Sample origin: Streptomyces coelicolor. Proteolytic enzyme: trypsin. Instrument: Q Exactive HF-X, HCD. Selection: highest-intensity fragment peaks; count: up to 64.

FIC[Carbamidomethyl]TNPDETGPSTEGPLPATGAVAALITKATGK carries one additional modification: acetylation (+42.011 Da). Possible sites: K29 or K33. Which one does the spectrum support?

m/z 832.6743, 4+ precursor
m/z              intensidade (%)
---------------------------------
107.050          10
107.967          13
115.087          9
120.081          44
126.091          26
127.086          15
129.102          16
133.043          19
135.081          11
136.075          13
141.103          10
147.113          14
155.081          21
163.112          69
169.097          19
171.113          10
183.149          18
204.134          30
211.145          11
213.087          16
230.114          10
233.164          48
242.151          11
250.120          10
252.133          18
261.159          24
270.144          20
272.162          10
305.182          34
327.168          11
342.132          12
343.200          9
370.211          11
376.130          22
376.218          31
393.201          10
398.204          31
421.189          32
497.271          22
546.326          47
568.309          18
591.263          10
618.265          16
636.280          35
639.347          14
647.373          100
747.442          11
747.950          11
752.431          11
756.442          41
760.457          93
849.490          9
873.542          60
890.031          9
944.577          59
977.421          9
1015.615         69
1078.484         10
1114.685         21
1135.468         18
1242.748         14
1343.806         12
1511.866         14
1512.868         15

The assignment to K29 agrees with y2 at 204.134, y3 at 305.182 and y4 at 376.218, while the assignment to K33 does not. Answer: K29 (FIC[Carbamidomethyl]TNPDETGPSTEGPLPATGAVAALITK[Acetyl]ATGK).

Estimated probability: 0.99
Fragment annotation:
- 120.08: immonium F
- 126.09: immonium K(ac)-NH3
- 127.09: internal-GP-CO
- 129.10: y1-H2O
- 133.04: immonium C(cam)
- 141.10: internal-PA-CO
- 147.11: y1
- 155.08: internal-GP
- 169.10: internal-PA
- 171.11: internal-AV
- 183.15: internal-PL-CO
- 204.13: y2
- 211.15: internal-PL
- 213.09: internal-PD
- 230.11: internal-ATG
- 233.16: a2
- 242.15: internal-K[Acetyl]A
- 252.13: internal-PAT-H2O
- 261.16: b2
- 270.14: internal-PAT
- 272.16: internal-TK[Acetyl]
- 305.18: y3
- 327.17: internal-PATG
- 342.13: internal-PDE
- 343.20: internal-TK[Acetyl]A
- 376.13: internal-C[Carbamidomethyl]TN
- 376.22: y4
- 393.20: a3
- 398.20: internal-PATGA
- 421.19: b3
- 497.27: internal-PATGAV
- 546.33: y5
- 618.27: b5-H2O
- 636.28: b5
- 647.37: y6
- 747.44: y16-H2O^2
- 747.95: y16-H2O^2 13C
- 756.44: y16^2
- 760.46: y7
- 873.54: y8
- 890.03: y19^2
- 944.58: y9
- 1015.62: y10
- 1114.69: y11
- 1135.47: b10
- 1242.75: y13
- 1511.87: y16
- 1512.87: y16 13C